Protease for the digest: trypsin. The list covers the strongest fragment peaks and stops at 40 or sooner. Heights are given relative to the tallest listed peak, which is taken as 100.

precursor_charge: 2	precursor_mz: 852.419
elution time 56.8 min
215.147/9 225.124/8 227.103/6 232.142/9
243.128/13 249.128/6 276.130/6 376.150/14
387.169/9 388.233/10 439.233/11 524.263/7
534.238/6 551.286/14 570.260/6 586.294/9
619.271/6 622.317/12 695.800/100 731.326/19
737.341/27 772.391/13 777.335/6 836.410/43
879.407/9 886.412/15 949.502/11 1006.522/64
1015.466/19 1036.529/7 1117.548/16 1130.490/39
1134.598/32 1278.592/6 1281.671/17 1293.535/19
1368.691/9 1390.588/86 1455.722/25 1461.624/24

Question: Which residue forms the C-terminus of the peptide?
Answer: Arginine, i.e. R.

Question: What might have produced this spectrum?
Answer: FTSSFQGIVDAYGVGR (99%)

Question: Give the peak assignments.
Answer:
232.142: y2 +GR
388.233: y4 +GV
551.286: y5 +Y
622.317: y6 +A
737.341: y7 +D
836.410: y8 +V
949.502: y9 +I
1006.522: y10 +G
1134.598: y11 +Q
1281.671: y12 +F
1368.691: y13 +S
1455.722: y14 +S
249.128: b2 +FT
570.260: b5 +SSF
1117.548: y11-17

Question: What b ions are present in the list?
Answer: b2 and b5.

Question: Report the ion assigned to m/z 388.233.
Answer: Identity of m/z 388.233: y4 - the last 4 residues (GVGR), charge 1+.

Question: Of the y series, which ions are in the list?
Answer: y2, y4, y5, y6, y7, y8, y9, y10, y11, y12, y13 and y14.